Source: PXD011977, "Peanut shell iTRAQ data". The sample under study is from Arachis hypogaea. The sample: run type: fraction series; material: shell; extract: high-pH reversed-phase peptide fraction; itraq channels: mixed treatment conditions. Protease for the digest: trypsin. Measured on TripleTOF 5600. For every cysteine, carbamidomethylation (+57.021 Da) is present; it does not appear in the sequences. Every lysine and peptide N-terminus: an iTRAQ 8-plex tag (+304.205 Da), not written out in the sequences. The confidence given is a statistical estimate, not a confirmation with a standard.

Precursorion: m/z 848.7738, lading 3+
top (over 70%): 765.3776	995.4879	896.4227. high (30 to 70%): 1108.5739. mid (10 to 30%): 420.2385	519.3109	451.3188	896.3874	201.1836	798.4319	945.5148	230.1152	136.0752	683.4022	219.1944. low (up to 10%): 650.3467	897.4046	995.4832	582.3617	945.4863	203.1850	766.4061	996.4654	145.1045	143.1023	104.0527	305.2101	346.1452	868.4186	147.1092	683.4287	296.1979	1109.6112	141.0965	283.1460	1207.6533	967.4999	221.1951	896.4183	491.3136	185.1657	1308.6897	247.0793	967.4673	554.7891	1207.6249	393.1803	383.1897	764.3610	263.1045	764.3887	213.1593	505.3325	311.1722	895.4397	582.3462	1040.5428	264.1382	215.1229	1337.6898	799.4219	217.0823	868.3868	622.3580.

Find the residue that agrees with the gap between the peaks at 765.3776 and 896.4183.
The distance between the peaks is 131.0407, which fits the residue mass of methionine (M), 131.0405.

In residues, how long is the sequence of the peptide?
It has 16 residues.

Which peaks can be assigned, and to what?
y1+ +K = 451.3188, y2+ +M = 582.3617, y3+ +T = 683.4022, y4+ +D = 798.4319, y5+ +F = 945.5148, y6++ +Y = 554.7891, y8+ +TQ = 1337.6898, b1+ +D = 420.2385, b2+ +V = 519.3109, b3+ +M = 650.3467, b4+ +D = 765.3776, b5+ +M = 896.4183, b6+ +V = 995.4832, b7+ +L = 1108.5739, b8+ +V = 1207.6249, b9+ +T = 1308.6897, y10-H2O++ = 766.4061, a2+ = 491.3136, a3+ = 622.3580, a5+ = 868.4186, VL-CO internal = 185.1657, VL internal = 213.1593, DT internal = 217.0823, TQ internal = 230.1152, FD internal = 263.1045, VMD internal = 346.1452, TQY internal = 393.1803, imm M = 104.0527, imm Y = 136.0752

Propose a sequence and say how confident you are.
DVMDMVLVTQYFDTMK 99%